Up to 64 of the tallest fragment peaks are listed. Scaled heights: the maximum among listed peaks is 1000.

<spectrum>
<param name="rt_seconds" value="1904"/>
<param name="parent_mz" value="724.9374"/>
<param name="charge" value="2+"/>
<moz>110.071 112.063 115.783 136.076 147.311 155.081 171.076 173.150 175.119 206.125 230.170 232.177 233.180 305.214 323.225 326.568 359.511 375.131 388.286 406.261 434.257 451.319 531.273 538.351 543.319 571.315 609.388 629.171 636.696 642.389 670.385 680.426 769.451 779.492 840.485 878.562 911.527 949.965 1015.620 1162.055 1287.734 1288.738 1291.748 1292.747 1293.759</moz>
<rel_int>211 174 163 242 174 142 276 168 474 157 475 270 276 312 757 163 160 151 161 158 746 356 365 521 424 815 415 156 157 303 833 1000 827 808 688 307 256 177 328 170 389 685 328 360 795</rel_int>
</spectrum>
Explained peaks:
- y1+, 451.319
- y2+, 538.351
- y3+, 609.388
- y4+, 680.426
- y5+, 779.492
- y6+, 878.562
- y7+, 1015.620
- b1+, 434.257
- b2+, 571.315
- b3+, 670.385
- b4+, 769.451
- b5+, 840.485
- b6+, 911.527
- a1+, 406.261
- a2+, 543.319
- a3+, 642.389
- Imm-H, 110.071
- cleaved tag, 305.214
Candidates, best first:
1. (tmtpro)-EHVVAASK(tmtpro), probability 99%
PTMs: a TMTpro tag on the N-terminus and a TMTpro tag on K8 | Formula: C52[13C]14H111N13[15N]4O18 | Matched intensity: 54% | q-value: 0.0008

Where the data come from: This one is from Homo sapiens. The proteins had been digested by trypsin. MS instrument: Orbitrap Exploris 480 | fragmentation: HCD.